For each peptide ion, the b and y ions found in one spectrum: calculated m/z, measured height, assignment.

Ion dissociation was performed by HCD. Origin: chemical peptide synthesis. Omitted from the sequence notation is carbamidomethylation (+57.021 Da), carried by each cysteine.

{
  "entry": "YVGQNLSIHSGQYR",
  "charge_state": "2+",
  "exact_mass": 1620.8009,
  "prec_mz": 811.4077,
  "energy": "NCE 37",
  "mz": [175.119, 263.139, 320.160, 338.182, 523.262, 562.262, 587.802, 610.294, 680.342, 747.353, 860.437, 947.469, 1060.553, 1156.575, 1174.596, 1302.655, 1359.676],
  "intensity": [20, 30, 6, 14, 26, 4, 4, 49, 7, 79, 37, 100, 33, 4, 56, 5, 42],
  "assignment": ["y1", "b2", "b3", "y2", "y4", "b5", "y10++", "y5", "y12++", "y6", "y7", "y8", "y9", "b11", "y10", "y11", "y12"]
}

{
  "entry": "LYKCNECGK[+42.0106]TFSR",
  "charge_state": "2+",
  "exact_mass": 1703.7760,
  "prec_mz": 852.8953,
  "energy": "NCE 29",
  "mz": [175.119, 262.151, 277.155, 405.250, 409.219, 510.267, 565.280, 650.774, 679.323, 680.373, 714.822, 737.394, 796.353, 808.366, 897.425, 1026.467, 1140.510, 1300.541, 1428.636],
  "intensity": [8, 12, 8, 3, 12, 18, 18, 5, 3, 3, 100, 23, 38, 10, 40, 21, 49, 90, 14],
  "assignment": ["y1", "y2", "b2", "b3", "y3", "y4", "b4", "y10++", "b5", "y5", "y11++", "y6", "y12++", "b6", "y7", "y8", "y9", "y10", "y11"]
}

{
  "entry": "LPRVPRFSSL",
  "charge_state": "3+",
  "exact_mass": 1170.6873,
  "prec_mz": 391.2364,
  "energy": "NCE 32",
  "mz": [132.102, 211.144, 219.134, 360.237, 367.245, 433.772, 466.314, 477.288, 481.283, 520.804, 529.809, 706.388, 805.457],
  "intensity": [46, 2, 9, 23, 6, 5, 3, 17, 4, 42, 100, 11, 9],
  "assignment": ["y1", "b2", "y2", "b6++", "b3", "b7++", "b4", "b8++", "y8++", "b9++", "y9++", "y6", "y7"]
}